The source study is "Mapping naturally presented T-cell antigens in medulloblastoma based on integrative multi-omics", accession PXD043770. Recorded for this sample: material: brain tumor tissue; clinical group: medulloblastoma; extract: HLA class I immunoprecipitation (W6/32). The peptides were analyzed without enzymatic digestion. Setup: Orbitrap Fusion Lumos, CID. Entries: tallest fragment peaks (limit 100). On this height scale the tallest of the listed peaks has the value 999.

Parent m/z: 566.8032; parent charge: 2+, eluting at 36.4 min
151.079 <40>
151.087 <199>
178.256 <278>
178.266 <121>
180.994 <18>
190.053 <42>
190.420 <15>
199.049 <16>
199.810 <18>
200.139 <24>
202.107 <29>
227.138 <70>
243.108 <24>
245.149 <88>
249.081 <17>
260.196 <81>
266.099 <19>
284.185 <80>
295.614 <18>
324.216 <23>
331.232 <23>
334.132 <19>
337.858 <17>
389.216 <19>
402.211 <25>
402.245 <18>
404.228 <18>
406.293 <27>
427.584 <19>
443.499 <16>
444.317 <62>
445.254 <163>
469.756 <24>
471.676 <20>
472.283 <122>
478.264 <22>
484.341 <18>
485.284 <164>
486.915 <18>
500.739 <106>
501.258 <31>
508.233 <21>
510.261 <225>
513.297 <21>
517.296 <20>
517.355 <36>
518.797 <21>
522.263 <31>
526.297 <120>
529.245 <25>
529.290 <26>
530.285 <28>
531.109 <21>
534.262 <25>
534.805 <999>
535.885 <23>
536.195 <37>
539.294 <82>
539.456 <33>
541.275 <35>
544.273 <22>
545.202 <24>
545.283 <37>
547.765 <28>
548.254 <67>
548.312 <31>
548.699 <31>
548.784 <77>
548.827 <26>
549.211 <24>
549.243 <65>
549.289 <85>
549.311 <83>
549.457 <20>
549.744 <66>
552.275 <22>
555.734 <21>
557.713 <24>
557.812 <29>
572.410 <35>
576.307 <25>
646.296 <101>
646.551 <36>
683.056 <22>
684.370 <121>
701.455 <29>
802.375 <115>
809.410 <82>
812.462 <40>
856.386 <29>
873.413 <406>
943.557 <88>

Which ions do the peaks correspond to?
{"534.81": "precursor-64^2", "873.41": "b7", "472.28": "y8^2", "802.38": "b6", "943.56": "y8", "809.41": "b7-64", "260.20": "y2", "444.32": "y4", "190.05": "b1", "572.41": "y5", "501.26": "b8^2", "701.46": "y6", "856.39": "b7-17", "331.23": "y3"}

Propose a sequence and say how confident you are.
[+42.0106]-M[+15.9949]NQEKLAKL
Match confidence: secure, 99%
Also possible: none found

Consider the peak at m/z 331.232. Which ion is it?
The peak at m/z 331.232 is assigned to y3, which represents the last 3 residues (AKL), charge 1+.

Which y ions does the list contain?
y2, y3, y4, y5, y6 and y8.

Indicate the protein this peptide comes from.
Transcription factor BTF3 (BTF3, P20290), residues 50 to 58; it is shared, with other genes numbering 1.